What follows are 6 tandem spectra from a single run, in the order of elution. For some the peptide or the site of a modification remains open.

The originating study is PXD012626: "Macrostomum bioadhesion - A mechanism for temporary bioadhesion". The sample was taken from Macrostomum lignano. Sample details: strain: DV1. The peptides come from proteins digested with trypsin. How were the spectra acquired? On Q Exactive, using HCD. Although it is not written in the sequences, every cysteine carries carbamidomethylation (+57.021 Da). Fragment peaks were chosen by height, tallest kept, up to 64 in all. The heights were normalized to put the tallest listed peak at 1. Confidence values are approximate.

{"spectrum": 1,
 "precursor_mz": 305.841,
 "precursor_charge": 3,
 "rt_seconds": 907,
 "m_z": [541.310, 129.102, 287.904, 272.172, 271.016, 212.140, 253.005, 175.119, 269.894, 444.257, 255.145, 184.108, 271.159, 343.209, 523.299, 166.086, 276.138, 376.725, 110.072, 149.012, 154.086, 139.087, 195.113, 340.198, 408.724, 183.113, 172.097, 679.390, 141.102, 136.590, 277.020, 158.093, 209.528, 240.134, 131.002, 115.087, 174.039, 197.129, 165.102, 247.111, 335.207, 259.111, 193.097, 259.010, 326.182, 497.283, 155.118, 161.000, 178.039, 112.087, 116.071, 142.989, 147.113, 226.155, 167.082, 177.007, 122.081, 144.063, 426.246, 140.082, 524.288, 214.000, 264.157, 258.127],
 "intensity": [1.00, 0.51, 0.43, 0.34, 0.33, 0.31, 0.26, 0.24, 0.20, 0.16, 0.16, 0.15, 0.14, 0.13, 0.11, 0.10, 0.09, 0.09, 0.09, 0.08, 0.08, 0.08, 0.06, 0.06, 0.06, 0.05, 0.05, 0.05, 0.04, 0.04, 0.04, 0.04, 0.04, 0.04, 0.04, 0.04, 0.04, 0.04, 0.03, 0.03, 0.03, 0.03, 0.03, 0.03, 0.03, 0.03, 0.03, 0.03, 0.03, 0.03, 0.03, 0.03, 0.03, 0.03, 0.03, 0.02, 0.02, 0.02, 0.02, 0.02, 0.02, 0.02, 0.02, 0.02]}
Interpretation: VM[+15.9949]KPTAPR - 99%
Mods: oxidation on M2 | Bonds covered: 7 of 7 | Organism: Macrostomum lignano | Observed mass: 914.501 Da
Peak annotations:
  541.310 y5
  272.172 y2
  175.119 y1
  444.257 y4
  255.145 y2-NH3
  271.159 y5++
  343.209 y3
  523.299 y5-H2O
  376.725 y7-CH4SO++
  408.724 y7++
  183.113 b2-CH4SO
  136.590 y2++
  158.093 y1-NH3
  247.111 b2
  335.207 y6++
  326.182 y3-NH3
  112.087 Imm-R-NH3
  426.246 y4-H2O
  524.288 y5-NH3

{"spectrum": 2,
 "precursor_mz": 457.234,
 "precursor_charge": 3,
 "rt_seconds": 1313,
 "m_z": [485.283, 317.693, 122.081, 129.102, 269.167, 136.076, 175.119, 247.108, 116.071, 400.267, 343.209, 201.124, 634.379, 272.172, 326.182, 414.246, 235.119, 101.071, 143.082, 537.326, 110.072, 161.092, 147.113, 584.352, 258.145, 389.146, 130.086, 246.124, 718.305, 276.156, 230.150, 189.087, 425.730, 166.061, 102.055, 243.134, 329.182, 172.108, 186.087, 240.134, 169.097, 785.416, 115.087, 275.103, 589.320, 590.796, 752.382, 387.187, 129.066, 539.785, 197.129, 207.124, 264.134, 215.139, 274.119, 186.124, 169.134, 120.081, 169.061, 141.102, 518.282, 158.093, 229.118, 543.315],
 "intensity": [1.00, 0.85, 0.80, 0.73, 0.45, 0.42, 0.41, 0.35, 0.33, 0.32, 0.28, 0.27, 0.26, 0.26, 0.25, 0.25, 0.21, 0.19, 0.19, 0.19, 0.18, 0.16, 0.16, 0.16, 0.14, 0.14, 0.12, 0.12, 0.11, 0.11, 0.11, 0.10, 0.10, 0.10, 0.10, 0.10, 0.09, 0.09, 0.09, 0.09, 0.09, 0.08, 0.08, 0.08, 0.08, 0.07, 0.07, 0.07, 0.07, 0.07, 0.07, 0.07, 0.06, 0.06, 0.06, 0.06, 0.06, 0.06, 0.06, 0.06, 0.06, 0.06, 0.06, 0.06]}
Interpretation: QYDITDPHKPR - 99%
Mods: none | Bonds covered: 7 of 10 | Observed mass: 1368.680 Da
Peak annotations:
  317.693 y5++
  269.167 y4++
  136.076 Imm-Y
  175.119 y1
  400.267 y3
  634.379 y5
  272.172 y2
  101.071 a1
  537.326 y4
  110.072 Imm-H
  389.146 b3-H2O
  718.305 b6-H2O
  425.730 y7++
  275.103 b2-NH3
  539.785 y9++
  264.134 a2
  274.119 b2-H2O
  158.093 y1-NH3
Another precursor seems to contribute: TKIEANQVAAPAR/3 at m/z 456.92, with b2 230.150, y3 343.209, y4 414.246, y5 485.283, b5 543.315, y6 584.352, b7 785.416

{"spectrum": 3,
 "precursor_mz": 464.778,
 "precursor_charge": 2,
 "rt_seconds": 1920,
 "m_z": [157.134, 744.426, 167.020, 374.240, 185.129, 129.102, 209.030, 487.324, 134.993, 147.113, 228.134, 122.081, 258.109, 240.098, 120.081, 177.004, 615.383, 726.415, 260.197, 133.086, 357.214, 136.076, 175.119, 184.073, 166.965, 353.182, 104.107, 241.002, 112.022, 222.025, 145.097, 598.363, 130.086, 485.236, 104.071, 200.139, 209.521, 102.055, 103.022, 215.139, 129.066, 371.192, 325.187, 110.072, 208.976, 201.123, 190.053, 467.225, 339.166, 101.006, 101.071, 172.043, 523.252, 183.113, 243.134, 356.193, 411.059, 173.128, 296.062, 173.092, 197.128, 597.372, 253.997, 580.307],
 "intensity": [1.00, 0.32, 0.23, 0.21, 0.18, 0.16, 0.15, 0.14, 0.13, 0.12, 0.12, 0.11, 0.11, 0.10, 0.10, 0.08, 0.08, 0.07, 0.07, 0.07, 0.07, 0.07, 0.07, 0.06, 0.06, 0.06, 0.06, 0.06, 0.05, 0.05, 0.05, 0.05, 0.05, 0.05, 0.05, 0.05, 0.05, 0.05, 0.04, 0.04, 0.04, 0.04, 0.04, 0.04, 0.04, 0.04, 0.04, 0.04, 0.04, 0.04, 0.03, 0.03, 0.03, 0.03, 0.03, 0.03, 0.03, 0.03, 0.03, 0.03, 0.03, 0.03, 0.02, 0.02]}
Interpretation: AIEQINLK - 99%
Mods: none | Bonds covered: 6 of 7 | Observed mass: 927.541 Da
Peak annotations:
  157.134 a2
  744.426 y6
  374.240 y3
  185.129 b2
  129.102 y1-H2O
  487.324 y4
  147.113 y1
  228.134 internal-IN
  258.109 internal-EQ
  240.098 internal-EQ-H2O
  615.383 y5
  726.415 y6-H2O
  260.197 y2
  357.214 y3-NH3
  353.182 internal-IEQ-H2O
  130.086 y1-NH3
  485.236 internal-EQIN
  200.139 internal-IN-CO
  102.055 Imm-E
  215.139 internal-IE-CO
  371.192 internal-IEQ
  101.071 Imm-Q
  243.134 internal-IE
  356.193 internal-QIN

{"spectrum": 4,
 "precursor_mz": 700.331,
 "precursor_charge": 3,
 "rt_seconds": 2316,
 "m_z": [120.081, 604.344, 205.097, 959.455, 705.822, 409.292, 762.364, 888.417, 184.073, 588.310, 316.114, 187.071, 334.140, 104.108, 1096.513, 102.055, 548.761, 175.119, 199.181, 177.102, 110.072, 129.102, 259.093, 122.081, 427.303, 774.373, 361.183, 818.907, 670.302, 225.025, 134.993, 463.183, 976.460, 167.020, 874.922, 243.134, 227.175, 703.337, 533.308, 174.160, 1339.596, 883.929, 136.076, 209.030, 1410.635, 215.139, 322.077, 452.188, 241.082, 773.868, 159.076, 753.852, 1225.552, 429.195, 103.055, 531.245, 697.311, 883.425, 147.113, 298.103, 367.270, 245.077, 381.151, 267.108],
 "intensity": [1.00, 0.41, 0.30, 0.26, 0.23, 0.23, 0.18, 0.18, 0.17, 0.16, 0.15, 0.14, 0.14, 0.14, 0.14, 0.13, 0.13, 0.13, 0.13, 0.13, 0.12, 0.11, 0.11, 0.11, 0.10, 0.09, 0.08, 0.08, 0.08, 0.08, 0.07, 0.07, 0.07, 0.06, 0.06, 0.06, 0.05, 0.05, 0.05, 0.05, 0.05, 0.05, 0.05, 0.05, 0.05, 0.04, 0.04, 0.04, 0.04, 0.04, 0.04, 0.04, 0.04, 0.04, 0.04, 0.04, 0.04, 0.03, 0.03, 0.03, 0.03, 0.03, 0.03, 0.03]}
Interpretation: FGEELLANEHANADNIGER - 99%
Mods: none | Bonds covered: 16 of 18 | Observed mass: 2097.971 Da
Peak annotations:
  120.081 Imm-F
  205.097 b2
  959.455 y9
  705.822 y13++
  762.364 y14++
  888.417 y8
  588.310 y5
  316.114 internal-GEE
  187.071 internal-GE
  334.140 b3
  1096.513 y10
  102.055 Imm-E
  548.761 y10++
  175.119 y1
  199.181 internal-LL-CO
  177.102 a2
  110.072 Imm-H
  259.093 internal-EE
  774.373 y7
  361.183 y3
  818.907 y15++
  670.302 y12++
  463.183 b4
  976.460 y18++
  874.922 y16-NH3++
  243.134 internal-EL
  227.175 internal-LL
  703.337 y6
  1339.596 y12
  883.929 y16++ iso1
  1410.635 y13
  215.139 internal-EL-CO
  452.188 internal-ANEH
  241.082 internal-EE-H2O
  159.076 internal-GE-CO
  753.852 y14-NH3++
  1225.552 y11
  429.195 internal-GEEL
  697.311 y13-NH3++
  883.425 y16++
  298.103 internal-GEE-H2O
  381.151 internal-NEH
  267.108 internal-EH

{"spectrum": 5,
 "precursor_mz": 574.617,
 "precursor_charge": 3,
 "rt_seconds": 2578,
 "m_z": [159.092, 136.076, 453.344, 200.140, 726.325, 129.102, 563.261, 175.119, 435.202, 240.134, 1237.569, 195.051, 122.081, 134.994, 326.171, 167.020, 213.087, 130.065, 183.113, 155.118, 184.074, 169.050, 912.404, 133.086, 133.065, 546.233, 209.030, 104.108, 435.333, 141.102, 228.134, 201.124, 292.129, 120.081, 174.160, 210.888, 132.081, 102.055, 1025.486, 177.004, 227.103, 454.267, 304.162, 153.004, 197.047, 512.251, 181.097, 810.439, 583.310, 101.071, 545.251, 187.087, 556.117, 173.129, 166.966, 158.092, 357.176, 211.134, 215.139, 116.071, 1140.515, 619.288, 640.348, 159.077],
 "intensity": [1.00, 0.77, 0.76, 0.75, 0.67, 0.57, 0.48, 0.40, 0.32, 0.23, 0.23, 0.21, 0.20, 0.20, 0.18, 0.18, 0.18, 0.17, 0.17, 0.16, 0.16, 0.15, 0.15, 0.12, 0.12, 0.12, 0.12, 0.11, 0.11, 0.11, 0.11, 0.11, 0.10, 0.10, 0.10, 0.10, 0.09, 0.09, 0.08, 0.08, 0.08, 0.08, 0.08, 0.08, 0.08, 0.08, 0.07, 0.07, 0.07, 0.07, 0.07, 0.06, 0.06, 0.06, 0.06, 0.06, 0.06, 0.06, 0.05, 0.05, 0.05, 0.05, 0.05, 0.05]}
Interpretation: NIEKPDLWYQMER - 99%
Mods: none | Bonds covered: 11 of 12 | Observed mass: 1720.829 Da
Peak annotations:
  159.092 Imm-W
  136.076 Imm-Y
  200.140 a2
  726.325 y5
  563.261 y4
  175.119 y1
  435.202 y3
  1237.569 y9
  326.171 internal-PDL
  213.087 internal-PD
  912.404 y6
  546.233 y4-NH3
  228.134 b2
  292.129 internal-YQ
  102.055 Imm-E
  1025.486 y7
  454.267 internal-KPDL
  304.162 y2
  512.251 internal-PDLW
  810.439 b7
  101.071 Imm-Q
  545.251 y4-H2O
  158.092 y1-NH3
  357.176 b3
  1140.515 y8
  619.288 y9++

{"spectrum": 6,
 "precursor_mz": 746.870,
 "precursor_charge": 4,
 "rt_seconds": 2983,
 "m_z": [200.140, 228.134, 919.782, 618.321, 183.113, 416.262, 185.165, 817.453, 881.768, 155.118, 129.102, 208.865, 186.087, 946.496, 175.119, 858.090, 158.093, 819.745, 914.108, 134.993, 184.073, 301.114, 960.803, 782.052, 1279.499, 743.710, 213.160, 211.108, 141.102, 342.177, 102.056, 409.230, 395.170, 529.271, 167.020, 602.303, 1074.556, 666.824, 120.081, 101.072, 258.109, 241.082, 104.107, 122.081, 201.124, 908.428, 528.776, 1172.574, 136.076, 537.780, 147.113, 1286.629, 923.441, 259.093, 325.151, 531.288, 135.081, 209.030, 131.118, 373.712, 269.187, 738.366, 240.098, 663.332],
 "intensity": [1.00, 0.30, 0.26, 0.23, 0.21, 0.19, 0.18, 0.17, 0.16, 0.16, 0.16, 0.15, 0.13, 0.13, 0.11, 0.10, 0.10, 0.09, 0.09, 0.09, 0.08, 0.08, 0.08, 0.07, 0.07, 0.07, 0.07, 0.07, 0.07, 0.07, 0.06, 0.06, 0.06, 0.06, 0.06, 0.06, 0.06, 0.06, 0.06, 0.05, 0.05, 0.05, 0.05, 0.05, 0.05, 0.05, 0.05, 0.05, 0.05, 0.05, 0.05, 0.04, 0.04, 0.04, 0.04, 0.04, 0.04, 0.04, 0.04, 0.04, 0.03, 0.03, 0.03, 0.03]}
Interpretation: NLNADLDQLREQLEEEQEAKSDLQR - 50% / NLNADLDQIREQLEEEQEAKSDLQR - 50%
Observed mass: 2983.451 Da
Peak annotations for the leading candidate:
  200.140 a2
  228.134 b2
  919.782 y23+++
  618.321 y5
  416.262 y3
  817.453 y7
  881.768 y22+++
  186.087 internal-NA
  946.496 y8
  175.119 y1
  858.090 y21+++
  158.093 y1-NH3
  819.745 y20+++
  301.114 internal-NAD
  782.052 y19+++
  743.710 y18+++
  211.108 b2-NH3
  342.177 b3
  102.056 Imm-E
  409.230 y7++
  529.271 y9-NH3++
  602.303 y10++
  1074.556 y9
  666.824 y11++
  101.072 Imm-Q
  258.109 internal-EQ
  241.082 internal-EE-H2O
  528.776 y9-H2O++
  1172.574 y19++
  537.780 y9++
  1286.629 y21++
  259.093 internal-EE
  325.151 b3-NH3
  531.288 y4
  373.712 y6++
  240.098 internal-EQ-H2O
  663.332 y16+++